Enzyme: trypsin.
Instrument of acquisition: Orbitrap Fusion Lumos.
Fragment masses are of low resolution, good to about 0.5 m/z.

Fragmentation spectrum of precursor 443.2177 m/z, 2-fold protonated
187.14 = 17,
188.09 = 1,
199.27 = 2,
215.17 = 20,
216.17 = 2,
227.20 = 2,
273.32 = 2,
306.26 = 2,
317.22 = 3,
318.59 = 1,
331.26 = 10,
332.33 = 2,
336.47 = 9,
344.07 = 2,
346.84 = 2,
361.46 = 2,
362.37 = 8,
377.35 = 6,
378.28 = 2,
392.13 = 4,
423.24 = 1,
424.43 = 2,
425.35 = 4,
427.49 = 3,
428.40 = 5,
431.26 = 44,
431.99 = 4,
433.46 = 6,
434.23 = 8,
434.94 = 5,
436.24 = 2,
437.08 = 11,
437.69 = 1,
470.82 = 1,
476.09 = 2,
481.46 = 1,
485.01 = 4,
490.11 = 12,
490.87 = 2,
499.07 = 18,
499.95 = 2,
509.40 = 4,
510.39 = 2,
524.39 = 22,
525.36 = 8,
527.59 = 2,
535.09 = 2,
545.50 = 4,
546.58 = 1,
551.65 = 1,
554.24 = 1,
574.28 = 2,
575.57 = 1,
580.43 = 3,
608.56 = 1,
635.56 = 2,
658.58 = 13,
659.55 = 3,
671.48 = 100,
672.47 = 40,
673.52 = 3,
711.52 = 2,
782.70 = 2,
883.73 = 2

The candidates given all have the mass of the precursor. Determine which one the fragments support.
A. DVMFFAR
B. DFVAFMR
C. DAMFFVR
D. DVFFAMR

DVFFAMR (D). Compare the matched b and y ions: 4 for A, 6 for B, 3 for C and 10 for D.

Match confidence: very high
Peak assignments: 187.14 (a2); 215.17 (b2); 336.47 (y5^2); 362.37 (b3); 377.35 (y3); 378.28 (y3+i); 509.40 (b4); 510.39 (b4+i); 524.39 (y4); 525.36 (y4+i); 580.43 (b5); 671.48 (y5); 672.47 (y5+i); 711.52 (b6)